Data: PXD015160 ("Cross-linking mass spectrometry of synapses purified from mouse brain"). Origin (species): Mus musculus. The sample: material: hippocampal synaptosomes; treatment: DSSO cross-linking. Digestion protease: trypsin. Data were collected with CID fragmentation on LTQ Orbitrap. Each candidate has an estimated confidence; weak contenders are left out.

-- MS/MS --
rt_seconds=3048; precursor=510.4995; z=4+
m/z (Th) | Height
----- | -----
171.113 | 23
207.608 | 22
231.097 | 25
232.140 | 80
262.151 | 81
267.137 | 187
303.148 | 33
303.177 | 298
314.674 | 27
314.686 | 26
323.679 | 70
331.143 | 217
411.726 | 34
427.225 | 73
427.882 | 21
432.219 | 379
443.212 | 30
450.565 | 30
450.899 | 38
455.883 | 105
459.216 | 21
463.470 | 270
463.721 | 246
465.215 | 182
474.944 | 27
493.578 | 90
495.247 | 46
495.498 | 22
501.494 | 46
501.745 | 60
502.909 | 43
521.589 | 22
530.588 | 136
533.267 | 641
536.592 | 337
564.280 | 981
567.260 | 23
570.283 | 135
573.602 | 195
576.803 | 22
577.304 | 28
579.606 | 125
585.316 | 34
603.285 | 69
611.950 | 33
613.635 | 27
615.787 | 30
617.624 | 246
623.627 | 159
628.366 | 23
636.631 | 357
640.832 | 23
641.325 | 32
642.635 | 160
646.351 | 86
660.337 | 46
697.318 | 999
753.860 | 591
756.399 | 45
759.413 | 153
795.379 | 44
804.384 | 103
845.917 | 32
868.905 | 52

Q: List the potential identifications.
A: IGC[+57.0215]PPGHREEPYLTEAGR (prob. 99%)

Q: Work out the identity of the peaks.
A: 232.140: y2; 303.177: y3; 432.219: y4; 533.267: y5; 267.137: y5++; 646.351: y6; 323.679: y6++; 570.283: y15+++; 623.627: y16+++; 642.635: y17+++; 171.113: b2; 331.143: b3; 567.260: b10++; 615.787: b11++; 697.318: b12++; 465.215: b12+++; 753.860: b13++; 502.909: b13+++; 804.384: b14++; 536.592: b14+++; 868.905: b15++; 579.606: b15+++; 603.285: b16+++; 207.608: y4-H2O++; 314.674: y6-H2O++; 845.917: y15-H2O++; 795.379: b14-H2O++; 303.148: a3; 231.097: int. TE

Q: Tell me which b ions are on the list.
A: b2, b3, b10, b11, b12, b13, b14, b15 and b16.

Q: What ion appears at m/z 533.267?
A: The ion y5 gives the peak at m/z 533.267; it corresponds to the last 5 residues (TEAGR), charge 1+.

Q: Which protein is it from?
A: Gamma-tubulin complex component 6 (Tubgcp6, G5E8P0), residues 300 to 317.

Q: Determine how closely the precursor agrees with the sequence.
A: Taking 510.4995 as the calculated m/z, the error equals -0.1 ppm.